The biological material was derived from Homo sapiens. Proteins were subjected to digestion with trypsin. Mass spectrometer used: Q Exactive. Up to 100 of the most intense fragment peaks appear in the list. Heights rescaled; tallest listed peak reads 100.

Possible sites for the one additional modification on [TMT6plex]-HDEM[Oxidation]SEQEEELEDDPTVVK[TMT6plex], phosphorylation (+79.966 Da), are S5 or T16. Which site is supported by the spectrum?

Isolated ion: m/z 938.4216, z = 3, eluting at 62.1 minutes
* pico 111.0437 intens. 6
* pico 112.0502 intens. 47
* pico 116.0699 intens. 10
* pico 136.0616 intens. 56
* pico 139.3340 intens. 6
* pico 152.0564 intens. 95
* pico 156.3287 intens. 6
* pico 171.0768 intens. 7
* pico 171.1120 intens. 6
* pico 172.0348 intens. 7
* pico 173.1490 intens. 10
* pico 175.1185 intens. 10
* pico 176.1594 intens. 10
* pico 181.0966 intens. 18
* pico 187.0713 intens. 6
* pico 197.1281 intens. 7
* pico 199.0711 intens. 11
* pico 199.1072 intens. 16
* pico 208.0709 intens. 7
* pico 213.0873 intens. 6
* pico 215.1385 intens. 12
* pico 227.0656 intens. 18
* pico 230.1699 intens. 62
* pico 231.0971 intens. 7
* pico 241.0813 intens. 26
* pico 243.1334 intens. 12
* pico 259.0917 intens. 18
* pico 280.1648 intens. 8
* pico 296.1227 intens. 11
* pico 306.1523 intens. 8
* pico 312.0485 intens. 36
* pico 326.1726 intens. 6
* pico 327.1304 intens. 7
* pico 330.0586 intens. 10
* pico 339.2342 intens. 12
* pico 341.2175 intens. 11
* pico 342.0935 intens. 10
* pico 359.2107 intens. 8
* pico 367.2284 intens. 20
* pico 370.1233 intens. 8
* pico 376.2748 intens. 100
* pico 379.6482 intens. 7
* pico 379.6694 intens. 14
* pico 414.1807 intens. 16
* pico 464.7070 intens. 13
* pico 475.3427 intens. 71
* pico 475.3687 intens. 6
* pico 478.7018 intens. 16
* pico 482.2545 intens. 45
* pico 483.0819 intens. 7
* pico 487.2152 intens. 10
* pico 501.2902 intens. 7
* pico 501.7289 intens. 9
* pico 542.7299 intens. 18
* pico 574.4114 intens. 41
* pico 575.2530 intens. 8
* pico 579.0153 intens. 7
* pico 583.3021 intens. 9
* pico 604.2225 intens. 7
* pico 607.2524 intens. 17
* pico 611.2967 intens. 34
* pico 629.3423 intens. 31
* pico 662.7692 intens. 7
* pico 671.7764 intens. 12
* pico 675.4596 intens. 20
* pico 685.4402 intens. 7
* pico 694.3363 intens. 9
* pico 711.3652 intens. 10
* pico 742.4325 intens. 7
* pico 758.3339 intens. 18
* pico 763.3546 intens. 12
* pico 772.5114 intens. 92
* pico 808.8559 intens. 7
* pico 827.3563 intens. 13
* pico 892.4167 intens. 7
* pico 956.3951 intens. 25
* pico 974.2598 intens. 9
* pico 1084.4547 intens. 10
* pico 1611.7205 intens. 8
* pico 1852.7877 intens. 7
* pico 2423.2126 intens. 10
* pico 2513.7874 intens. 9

What is seen for y4 at 675.4596 and y5 at 772.5114 fits S5 and does not fit T16. The site of modification is S5; the peptide is [TMT6plex]-HDEM[Oxidation]S[Phospho]EQEEELEDDPTVVK[TMT6plex].

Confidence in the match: high
Identified fragments:
mz,ion
171.1120,int. PT-28
181.0966,int. PT-18
199.1072,int. PT
213.0873,int. DP
215.1385,int. EL-28
230.1699,intact tag
231.0971,int. EE-28
241.0813,int. EE-18
243.1334,int. EL
259.0917,int. EE
306.1523,b3^2+
339.2342,a1
367.2284,b1
376.2748,y1
379.6694,b4^2+
414.1807,b5-98^2+
475.3427,y2
478.7018,b6-98^2+
482.2545,b2
542.7299,b7-98^2+
574.4114,y3
583.3021,a3
607.2524,b8-98^2+
611.2967,b3
671.7764,b9-98^2+
675.4596,y4
694.3363,b4-64
758.3339,b4
772.5114,y5
827.3563,b5-98
956.3951,b6-98
1084.4547,b7-98